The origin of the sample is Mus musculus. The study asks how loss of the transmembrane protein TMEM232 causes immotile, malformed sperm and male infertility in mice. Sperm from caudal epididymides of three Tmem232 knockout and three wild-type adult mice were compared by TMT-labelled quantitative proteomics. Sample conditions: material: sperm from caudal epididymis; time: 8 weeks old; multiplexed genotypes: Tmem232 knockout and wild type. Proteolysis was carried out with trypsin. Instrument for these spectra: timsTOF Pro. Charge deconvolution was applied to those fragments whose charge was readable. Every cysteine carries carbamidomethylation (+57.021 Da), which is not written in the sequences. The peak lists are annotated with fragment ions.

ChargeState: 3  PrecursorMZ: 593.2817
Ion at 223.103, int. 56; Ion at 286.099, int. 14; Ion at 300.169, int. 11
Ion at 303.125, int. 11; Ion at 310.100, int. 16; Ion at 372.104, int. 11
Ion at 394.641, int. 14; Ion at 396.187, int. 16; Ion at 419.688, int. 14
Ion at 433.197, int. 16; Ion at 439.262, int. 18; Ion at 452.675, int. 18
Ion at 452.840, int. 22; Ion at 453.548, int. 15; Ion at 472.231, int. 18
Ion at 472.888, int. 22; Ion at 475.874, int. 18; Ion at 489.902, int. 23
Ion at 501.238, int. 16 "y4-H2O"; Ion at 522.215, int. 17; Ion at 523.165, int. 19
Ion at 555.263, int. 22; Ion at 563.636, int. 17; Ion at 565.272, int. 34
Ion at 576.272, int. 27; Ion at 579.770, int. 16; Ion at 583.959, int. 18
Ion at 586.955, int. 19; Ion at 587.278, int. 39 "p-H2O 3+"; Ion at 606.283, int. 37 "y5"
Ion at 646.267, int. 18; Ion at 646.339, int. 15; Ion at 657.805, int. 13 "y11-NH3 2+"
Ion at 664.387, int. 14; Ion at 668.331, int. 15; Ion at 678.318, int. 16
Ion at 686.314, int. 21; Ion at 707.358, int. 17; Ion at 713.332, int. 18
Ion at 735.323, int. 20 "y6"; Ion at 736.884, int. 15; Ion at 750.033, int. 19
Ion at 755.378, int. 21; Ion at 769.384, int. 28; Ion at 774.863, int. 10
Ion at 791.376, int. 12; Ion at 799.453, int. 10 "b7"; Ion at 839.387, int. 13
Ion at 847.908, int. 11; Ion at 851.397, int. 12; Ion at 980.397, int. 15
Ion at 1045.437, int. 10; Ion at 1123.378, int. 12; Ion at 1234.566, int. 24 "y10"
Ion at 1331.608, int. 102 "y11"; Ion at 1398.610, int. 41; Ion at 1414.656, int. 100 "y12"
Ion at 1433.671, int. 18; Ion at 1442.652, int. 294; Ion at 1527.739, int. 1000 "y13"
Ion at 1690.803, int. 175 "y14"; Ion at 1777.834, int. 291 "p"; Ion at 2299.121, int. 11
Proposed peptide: SYLT(-h2o)PVRDEESESQR
How sure: likely, 75%
Lower-ranked matches: S(-h2o)YLTPVRDEESESQR - unlikely, 10%
Localization is not certain.
Observed mass: 1776.823 Da